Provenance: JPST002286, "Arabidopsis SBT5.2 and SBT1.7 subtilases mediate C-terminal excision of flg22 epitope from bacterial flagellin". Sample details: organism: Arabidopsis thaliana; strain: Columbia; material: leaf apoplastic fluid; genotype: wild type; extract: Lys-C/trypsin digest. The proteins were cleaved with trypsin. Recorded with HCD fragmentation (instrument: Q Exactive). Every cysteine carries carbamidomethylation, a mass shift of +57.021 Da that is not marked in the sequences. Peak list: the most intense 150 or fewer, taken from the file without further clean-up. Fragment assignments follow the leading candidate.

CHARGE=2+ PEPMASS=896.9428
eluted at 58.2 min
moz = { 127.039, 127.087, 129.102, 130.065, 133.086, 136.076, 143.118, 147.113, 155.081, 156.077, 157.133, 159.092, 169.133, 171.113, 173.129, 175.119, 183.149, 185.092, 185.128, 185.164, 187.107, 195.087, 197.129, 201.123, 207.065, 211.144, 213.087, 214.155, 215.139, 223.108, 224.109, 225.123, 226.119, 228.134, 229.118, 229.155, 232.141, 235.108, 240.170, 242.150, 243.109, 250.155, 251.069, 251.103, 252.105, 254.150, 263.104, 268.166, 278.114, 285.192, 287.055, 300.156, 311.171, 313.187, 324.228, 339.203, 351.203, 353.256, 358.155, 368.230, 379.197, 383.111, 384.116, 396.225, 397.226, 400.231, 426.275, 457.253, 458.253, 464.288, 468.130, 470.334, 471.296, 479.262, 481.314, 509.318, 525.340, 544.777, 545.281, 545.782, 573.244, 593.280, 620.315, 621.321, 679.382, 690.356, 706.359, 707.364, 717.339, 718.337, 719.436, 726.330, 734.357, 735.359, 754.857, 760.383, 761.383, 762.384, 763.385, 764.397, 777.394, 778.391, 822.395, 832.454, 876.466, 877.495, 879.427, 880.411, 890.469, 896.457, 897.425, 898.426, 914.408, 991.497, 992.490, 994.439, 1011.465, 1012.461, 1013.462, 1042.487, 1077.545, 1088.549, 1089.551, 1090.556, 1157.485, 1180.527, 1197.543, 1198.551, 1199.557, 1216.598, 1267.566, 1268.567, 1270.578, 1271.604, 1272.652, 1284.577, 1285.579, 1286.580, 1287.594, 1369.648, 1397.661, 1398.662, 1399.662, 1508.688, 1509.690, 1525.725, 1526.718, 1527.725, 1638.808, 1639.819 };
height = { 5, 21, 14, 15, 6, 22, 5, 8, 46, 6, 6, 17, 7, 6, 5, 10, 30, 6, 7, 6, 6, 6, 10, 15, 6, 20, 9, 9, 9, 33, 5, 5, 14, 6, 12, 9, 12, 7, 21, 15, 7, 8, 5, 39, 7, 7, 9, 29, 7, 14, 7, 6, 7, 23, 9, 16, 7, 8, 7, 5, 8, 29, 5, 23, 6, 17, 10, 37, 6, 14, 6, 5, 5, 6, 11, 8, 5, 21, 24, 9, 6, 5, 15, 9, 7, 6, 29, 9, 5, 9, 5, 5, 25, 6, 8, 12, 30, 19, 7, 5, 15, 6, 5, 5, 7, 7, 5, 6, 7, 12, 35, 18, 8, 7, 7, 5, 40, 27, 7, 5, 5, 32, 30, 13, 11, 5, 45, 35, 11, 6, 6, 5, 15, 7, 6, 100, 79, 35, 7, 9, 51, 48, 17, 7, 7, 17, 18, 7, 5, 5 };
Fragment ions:
m/z 127.087: a2
m/z 136.076: immonium Y
m/z 155.081: b2
m/z 159.092: immonium W
m/z 173.129: int. LS-CO
m/z 175.119: y1
m/z 183.149: int. PI-CO
m/z 201.123: int. LS
m/z 211.144: int. PI
m/z 214.155: int. IQ-CO
m/z 226.119: int. GPA
m/z 232.141: y2
m/z 240.170: a3
m/z 242.150: int. IQ
m/z 250.155: b3-H2O
m/z 268.166: b3
m/z 278.114: int. NY
m/z 339.203: int. PIQ
m/z 368.230: a4
m/z 379.197: b4-NH3
m/z 396.225: b4
m/z 397.226: b4 isotope
m/z 400.231: y4
m/z 457.253: y5
m/z 458.253: y5 isotope
m/z 620.315: y6
m/z 621.321: y6 isotope
m/z 717.339: y7-NH3
m/z 734.357: y7
m/z 735.359: y7 isotope
m/z 754.857: y13-NH3 2+
m/z 994.439: y9-NH3
m/z 1011.465: y9
m/z 1012.461: y9 isotope
m/z 1013.462: y9 2nd isotope
m/z 1180.527: y10-NH3
m/z 1197.543: y10
m/z 1198.551: y10 isotope
m/z 1199.557: y10 2nd isotope
m/z 1284.577: y11
m/z 1285.579: y11 isotope
m/z 1286.580: y11 2nd isotope
m/z 1287.594: y11 3rd isotope
m/z 1397.661: y12
m/z 1398.662: y12 isotope
m/z 1399.662: y12 2nd isotope
m/z 1508.688: y13-NH3
m/z 1509.690: y13-NH3 isotope
m/z 1525.725: y13
m/z 1526.718: y13 isotope
m/z 1527.725: y13 2nd isotope
m/z 1638.808: y14
m/z 1639.819: y14 isotope
Interpretation: GPIQLSWNYNYGPAGR
Confidence in the match: confident
Modifications: none
Mass error: +1.0 ppm
Matched intensity: 52%
Bonds covered: 12 of 15
Residues whose order the peaks leave open: G1-P2, N8-Y9, P13-A14